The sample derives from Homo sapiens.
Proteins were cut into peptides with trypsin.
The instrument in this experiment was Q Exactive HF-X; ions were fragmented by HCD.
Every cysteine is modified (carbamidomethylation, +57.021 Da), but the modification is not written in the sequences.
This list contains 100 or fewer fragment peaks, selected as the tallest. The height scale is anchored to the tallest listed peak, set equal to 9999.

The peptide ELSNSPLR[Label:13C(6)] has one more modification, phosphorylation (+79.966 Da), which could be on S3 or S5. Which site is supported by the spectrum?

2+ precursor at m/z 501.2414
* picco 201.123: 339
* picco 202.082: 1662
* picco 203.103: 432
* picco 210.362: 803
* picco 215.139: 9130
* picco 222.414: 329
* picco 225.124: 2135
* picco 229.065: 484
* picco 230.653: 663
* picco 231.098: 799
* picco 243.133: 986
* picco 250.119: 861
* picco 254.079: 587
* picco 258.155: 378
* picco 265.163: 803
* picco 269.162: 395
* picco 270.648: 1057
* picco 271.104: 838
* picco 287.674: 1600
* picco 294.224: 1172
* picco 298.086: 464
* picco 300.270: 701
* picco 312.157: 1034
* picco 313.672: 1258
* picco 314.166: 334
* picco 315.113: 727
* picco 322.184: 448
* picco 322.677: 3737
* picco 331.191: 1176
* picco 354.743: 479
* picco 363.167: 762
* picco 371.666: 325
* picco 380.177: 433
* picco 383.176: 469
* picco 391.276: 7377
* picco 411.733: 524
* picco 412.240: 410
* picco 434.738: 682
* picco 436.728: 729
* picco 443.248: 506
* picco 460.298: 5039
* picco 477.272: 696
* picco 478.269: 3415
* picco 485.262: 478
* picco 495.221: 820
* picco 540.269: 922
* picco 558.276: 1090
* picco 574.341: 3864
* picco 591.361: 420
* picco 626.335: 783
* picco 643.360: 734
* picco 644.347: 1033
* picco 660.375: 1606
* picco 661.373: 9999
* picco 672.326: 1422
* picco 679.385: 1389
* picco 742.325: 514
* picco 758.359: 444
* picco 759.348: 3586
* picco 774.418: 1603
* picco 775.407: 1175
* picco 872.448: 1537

The site is S5, and the peptide is written ELSNS[Phospho]PLR[Label:13C(6)]. When tested against y4 at 558.276 and y5 at 672.326, the placement at S5 holds and the placement at S3 does not.

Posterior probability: 99%
Matched peaks: {"201.123": "LS internal", "202.082": "SN internal", "215.139": "a2", "225.124": "b2-H2O", "230.653": "y4-H3PO4(2+)", "243.133": "b2", "287.674": "y5-H3PO4(2+)", "294.224": "y2", "312.157": "b3-H2O", "331.191": "y6-H3PO4(2+)", "371.666": "y6-NH3(2+)", "380.177": "y6(2+)", "391.276": "y3", "436.728": "y7(2+)", "460.298": "y4-H3PO4", "540.269": "y4-H2O", "558.276": "y4", "574.341": "y5-H3PO4", "661.373": "y6-H3PO4", "672.326": "y5", "742.325": "y6-NH3", "759.348": "y6", "872.448": "y7"}